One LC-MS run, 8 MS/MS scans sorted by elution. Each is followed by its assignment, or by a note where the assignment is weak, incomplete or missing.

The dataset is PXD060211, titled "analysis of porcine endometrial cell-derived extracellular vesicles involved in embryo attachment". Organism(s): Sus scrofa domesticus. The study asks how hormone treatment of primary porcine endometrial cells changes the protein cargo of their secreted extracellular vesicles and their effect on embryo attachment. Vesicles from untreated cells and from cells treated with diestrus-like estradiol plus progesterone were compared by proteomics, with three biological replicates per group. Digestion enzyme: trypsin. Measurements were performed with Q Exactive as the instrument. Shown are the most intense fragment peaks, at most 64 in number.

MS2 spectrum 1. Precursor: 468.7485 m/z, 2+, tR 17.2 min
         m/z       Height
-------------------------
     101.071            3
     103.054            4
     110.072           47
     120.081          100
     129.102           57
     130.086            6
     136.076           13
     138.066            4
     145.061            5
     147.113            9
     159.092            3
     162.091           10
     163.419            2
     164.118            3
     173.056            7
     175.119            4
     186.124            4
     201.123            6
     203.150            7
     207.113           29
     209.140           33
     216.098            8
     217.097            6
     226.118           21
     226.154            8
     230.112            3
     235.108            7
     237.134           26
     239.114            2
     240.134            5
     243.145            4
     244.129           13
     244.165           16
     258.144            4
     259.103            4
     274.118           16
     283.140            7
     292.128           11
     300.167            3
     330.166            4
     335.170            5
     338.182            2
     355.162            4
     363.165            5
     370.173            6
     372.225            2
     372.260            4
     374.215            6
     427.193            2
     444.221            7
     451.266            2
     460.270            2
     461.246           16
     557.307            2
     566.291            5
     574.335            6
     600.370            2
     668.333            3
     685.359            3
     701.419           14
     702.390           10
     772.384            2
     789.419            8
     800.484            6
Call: FSGAITQGR (0.75)
Assigned peaks: 101.071 [immonium Q]; 120.081 [immonium F]; 175.119 [y1+]; 207.113 [a2+]; 216.098 [int(SGA)]; 217.097 [b2-H2O+]; 235.108 [b2+]; 274.118 [b3-H2O+]; 292.128 [b3+]; 335.170 [a4+]; 363.165 [b4+]; 444.221 [y4-NH3+]; 461.246 [y4+]; 557.307 [y5-NH3+]; 574.335 [y5+]; 685.359 [y7-NH3+]; 702.390 [y7+]; 789.419 [y8+]

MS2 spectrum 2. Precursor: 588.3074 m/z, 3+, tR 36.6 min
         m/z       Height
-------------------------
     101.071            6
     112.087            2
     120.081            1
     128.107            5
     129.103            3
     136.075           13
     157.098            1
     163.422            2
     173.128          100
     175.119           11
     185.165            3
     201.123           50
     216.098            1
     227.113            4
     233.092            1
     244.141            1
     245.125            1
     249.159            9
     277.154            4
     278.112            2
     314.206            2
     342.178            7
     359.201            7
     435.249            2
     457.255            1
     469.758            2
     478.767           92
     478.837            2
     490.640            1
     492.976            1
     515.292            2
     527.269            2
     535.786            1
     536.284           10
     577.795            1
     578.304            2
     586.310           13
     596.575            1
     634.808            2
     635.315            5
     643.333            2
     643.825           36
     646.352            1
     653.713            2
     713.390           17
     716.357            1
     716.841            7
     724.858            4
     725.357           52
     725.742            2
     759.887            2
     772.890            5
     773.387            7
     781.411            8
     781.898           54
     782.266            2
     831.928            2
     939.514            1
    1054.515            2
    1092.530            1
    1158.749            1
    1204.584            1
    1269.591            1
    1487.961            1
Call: TVIYS(fo)TNSRPTGVPSR (0.90)
Formula: C75H123N23O26 | Calculated mass: 1761.9010 Da
Assigned peaks: 112.087 [immonium R-NH3]; 129.103 [int(GV-CO)]; 136.075 [immonium Y]; 157.098 [int(GV)]; 173.128 [a2+]; 175.119 [y1+]; 201.123 [b2+]; 216.098 [int(TN)]; 244.141 [y2-H2O+]; 245.125 [y2-NH3+]; 249.159 [int(IY-CO)]; 277.154 [int(IY)]; 314.206 [b3+]; 342.178 [y3-NH3+]; 359.201 [y3+]; 435.249 [y8++]; 469.758 [y9-H2O++]; 478.767 [y9++]; 515.292 [y5+]; 527.269 [y10-NH3++]; 535.786 [y10++]; 577.795 [y11-NH3++]; 586.310 [y11++]; 635.315 [y12-NH3++]; 643.825 [y12++]; 713.390 [y7+]; 716.357 [y13-H2O++]; 716.841 [y13-NH3++]; 725.357 [y13++]; 772.890 [y14-H2O++]; 773.387 [y14-NH3++]; 781.898 [y14++]

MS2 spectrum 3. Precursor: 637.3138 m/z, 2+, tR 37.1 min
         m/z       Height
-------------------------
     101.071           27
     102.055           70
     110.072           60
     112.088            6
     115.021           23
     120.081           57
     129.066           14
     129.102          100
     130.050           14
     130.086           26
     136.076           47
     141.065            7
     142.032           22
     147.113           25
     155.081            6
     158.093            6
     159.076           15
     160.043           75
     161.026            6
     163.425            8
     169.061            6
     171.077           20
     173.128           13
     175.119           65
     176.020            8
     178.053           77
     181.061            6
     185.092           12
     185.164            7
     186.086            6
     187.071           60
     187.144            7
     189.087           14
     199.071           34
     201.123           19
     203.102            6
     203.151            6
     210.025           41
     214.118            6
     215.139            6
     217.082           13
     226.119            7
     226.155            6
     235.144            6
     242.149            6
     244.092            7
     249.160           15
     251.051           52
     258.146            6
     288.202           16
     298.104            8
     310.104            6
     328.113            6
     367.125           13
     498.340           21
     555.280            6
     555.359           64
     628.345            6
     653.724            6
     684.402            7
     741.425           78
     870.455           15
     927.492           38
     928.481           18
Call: ESEGEGEGPLLR at M+1 (0.90)
Formula: C52H85N15O22 | Calculated mass: 1271.5994 Da
Assigned peaks: 102.055 [a1+]; 112.088 [immonium R-NH3]; 158.093 [y1-NH3+]; 175.119 [y1+]; 189.087 [a2+]; 199.071 [b2-H2O+]; 217.082 [b2+]; 244.092 [int(GEG)]; 288.202 [y2+]; 328.113 [b3-H2O+]; 498.340 [y4+]; 555.359 [y5+]; 684.402 [y6+]; 741.425 [y7+]; 927.492 [y9+]

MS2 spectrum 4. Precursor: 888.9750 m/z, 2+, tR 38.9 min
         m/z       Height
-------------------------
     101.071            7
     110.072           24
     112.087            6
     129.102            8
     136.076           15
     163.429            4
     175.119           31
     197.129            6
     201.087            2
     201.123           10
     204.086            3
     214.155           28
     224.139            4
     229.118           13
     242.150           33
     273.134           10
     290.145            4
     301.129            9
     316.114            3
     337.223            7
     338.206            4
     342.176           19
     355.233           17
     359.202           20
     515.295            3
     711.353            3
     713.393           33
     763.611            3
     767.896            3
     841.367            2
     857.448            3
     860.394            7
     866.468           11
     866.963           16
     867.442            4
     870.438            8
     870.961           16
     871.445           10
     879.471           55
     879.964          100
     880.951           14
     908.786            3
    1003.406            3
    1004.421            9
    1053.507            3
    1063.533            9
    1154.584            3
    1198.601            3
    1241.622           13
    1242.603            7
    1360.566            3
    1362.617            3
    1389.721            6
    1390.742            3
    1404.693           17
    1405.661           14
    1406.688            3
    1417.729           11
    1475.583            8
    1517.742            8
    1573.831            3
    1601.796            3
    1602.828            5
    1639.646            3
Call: QLIYSTNSRPTGVPSR at M+1 (0.85)
Formula: C76H126N24O25 | Calculated mass: 1774.9326 Da
Assigned peaks: 101.071 [a1+]; 112.087 [immonium R-NH3]; 136.076 [immonium Y]; 175.119 [y1+]; 197.129 [int(VP)]; 214.155 [a2+]; 224.139 [b2-H2O+]; 242.150 [b2+]; 337.223 [b3-H2O+]; 338.206 [b3-NH3+]; 342.176 [y3-NH3+]; 355.233 [b3+]; 359.202 [y3+]; 515.295 [y5+]; 711.353 [y13++]; 713.393 [y7+]; 767.896 [y14++]; 879.471 [prec-H2O++]; 879.964 [prec-NH3++]; 1063.533 [b9+]; 1154.584 [y11-NH3+]; 1241.622 [y12-NH3+]; 1404.693 [y13-NH3+]; 1417.729 [b13+]; 1517.742 [y14-NH3+]; 1573.831 [a15+]; 1601.796 [b15+]

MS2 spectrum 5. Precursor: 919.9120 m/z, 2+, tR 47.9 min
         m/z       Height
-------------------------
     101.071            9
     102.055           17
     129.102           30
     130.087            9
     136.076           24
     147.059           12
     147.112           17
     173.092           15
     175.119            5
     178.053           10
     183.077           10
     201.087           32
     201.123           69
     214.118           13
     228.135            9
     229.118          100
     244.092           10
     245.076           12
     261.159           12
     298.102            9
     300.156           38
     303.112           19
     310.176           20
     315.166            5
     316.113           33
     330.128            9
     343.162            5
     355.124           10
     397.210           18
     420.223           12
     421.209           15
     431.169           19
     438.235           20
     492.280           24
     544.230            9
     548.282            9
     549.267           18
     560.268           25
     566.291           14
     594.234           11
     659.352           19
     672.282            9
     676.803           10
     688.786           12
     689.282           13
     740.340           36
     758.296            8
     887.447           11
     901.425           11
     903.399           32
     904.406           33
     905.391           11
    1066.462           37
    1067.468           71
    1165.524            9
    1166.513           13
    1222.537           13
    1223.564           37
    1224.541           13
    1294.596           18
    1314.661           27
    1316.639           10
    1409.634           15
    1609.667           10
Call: VEAEDAGVYYC[+71.0371]QQYK at M+2 (0.90)
Assigned peaks: 101.071 [immonium Q]; 102.055 [immonium E]; 129.102 [y1-H2O+]; 130.087 [y1-NH3+]; 136.076 [immonium Y]; 147.112 [y1+]; 201.123 [a2+]; 228.135 [int(AGV)]; 229.118 [b2+]; 244.092 [int(DAG)]; 298.102 [int(AED-H2O)]; 300.156 [b3+]; 310.176 [y2+]; 316.113 [int(AED)]; 330.128 [int(EAE)]; 343.162 [int(DAGV)]; 420.223 [y3-H2O+]; 421.209 [y3-NH3+]; 431.169 [int(C[+71.0371]QQ)]; 438.235 [y3+]; 544.230 [b5+]; 548.282 [y4-H2O+]; 549.267 [y4-NH3+]; 566.291 [y4+]; 594.234 [int(YC[+71.0371]QQ)]; 672.282 [b7+]; 740.340 [y5+]; 903.399 [y6+]; 904.406 [y6+ M+1]; 1066.462 [y7+]; 1067.468 [y7+ M+1]; 1165.524 [y8+]

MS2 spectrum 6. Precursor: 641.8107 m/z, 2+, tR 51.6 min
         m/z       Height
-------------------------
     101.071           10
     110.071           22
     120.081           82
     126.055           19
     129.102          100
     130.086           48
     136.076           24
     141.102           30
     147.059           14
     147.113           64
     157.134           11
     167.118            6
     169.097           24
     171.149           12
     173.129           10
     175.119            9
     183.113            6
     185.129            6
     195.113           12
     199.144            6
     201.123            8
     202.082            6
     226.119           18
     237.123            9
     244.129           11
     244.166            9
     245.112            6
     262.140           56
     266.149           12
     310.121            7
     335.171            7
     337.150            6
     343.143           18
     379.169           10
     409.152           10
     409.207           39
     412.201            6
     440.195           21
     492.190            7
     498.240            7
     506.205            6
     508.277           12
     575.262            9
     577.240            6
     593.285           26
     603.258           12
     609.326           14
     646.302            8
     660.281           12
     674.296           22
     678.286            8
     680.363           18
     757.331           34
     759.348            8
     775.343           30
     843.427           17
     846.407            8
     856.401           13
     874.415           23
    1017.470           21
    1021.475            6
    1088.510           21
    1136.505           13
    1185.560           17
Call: PPAC[+71.0371]YATVFDK (0.90)
Assigned peaks: 120.081 [immonium F]; 129.102 [y1-H2O+]; 130.086 [y1-NH3+]; 136.076 [immonium Y]; 141.102 [int(PA-CO)]; 147.113 [y1+]; 167.118 [a2+]; 169.097 [int(PA)]; 173.129 [int(TV-CO)]; 183.113 [int(TV-H2O)]; 195.113 [b2+]; 201.123 [int(TV)]; 244.129 [y2-H2O+]; 245.112 [y2-NH3+]; 262.140 [y2+]; 266.149 [b3+]; 343.143 [int(PAC[+71.0371])]; 409.152 [int(AC[+71.0371]Y)]; 409.207 [y3+]; 412.201 [a4+]; 440.195 [b4+]; 506.205 [int(PAC[+71.0371]Y)]; 508.277 [y4+]; 575.262 [a5+]; 577.240 [int(PAC[+71.0371]YA)]; 593.285 [y10++]; 603.258 [b5+]; 609.326 [y5+]; 646.302 [a6+]; 674.296 [b6+]; 678.286 [int(PAC[+71.0371]YAT)]; 680.363 [y6+]; 757.331 [b7-H2O+]; 775.343 [b7+]; 843.427 [y7+]; 856.401 [b8-H2O+]; 874.415 [b8+]; 1017.470 [y8+]; 1021.475 [b9+]; 1088.510 [y9+]; 1136.505 [b10+]; 1185.560 [y10+]

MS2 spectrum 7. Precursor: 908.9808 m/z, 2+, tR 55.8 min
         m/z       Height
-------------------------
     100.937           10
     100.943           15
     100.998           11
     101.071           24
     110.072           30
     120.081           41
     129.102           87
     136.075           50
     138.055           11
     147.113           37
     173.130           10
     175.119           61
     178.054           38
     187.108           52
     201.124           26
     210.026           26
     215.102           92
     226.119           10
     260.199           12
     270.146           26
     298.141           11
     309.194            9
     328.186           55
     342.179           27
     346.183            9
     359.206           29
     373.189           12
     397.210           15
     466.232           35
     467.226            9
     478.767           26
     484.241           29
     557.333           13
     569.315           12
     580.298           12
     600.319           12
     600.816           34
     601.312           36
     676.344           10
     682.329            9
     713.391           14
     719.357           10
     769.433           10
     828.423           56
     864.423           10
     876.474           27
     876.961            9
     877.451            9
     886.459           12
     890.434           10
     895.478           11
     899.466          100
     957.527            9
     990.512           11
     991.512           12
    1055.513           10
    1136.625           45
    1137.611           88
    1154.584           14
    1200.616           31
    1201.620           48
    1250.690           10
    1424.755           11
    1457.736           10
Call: DVLSSLPM[+15.9949]KPC[+71.0371]PEAIK at M+2 (0.85)
Assigned peaks: 129.102 [y1-H2O+]; 147.113 [y1+]; 187.108 [a2+]; 215.102 [b2+]; 260.199 [y2+]; 298.141 [int(PEA)]; 328.186 [b3+]; 373.189 [int(PM[+15.9949]K)]; 397.210 [b4-H2O+]; 478.767 [y8++]; 484.241 [b5-H2O+]; 557.333 [y5+]; 600.816 [y10++]; 682.329 [int(PC[+71.0371]PEAI)]; 828.423 [y7+]; 899.466 [prec-NH3++]; 1136.625 [y10-CH4SO+]; 1200.616 [y10+]; 1201.620 [y10+ M+1]

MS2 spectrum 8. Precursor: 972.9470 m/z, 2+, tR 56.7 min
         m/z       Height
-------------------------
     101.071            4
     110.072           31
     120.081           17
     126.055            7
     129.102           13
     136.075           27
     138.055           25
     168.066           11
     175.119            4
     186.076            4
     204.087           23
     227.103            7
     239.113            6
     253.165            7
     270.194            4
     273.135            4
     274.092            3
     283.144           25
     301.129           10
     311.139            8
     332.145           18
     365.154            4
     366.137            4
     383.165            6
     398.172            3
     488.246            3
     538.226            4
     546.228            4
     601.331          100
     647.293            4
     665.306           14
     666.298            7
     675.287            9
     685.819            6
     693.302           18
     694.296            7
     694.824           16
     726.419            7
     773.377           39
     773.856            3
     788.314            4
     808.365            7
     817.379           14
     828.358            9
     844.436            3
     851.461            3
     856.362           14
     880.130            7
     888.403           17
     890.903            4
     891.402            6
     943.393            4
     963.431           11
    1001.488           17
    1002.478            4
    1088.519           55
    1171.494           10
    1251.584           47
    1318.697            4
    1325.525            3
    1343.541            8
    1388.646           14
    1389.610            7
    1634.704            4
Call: YFSGTHYSLDGDLRPES at M+1 (0.99)
Formula: C86H122N22O30 | Calculated mass: 1942.8697 Da
Assigned peaks: 110.072 [immonium H]; 120.081 [immonium F]; 136.075 [immonium Y]; 227.103 [int(PE)]; 239.113 [int(TH)]; 270.194 [int(LR)]; 273.135 [int(HY-CO)]; 283.144 [a2+]; 301.129 [int(HY)]; 311.139 [b2+]; 332.145 [y3+]; 383.165 [int(SGTH)]; 398.172 [b3+]; 488.246 [y4+]; 538.226 [b5-H2O+]; 601.331 [y5+]; 665.306 [a6+]; 675.287 [b6-H2O+]; 685.819 [y12-H2O++]; 693.302 [b6+]; 694.824 [y12++]; 773.377 [y7+]; 773.856 [y14++]; 808.365 [y15-H2O++]; 817.379 [y15++]; 856.362 [b7+]; 888.403 [y8+]; 890.903 [y16++]; 891.402 [y16++ M+1]; 943.393 [b8+]; 963.431 [prec-H2O++]; 1001.488 [y9+]; 1088.519 [y10+]; 1171.494 [b10+]; 1251.584 [y11+]; 1343.541 [b12+]; 1388.646 [y12+]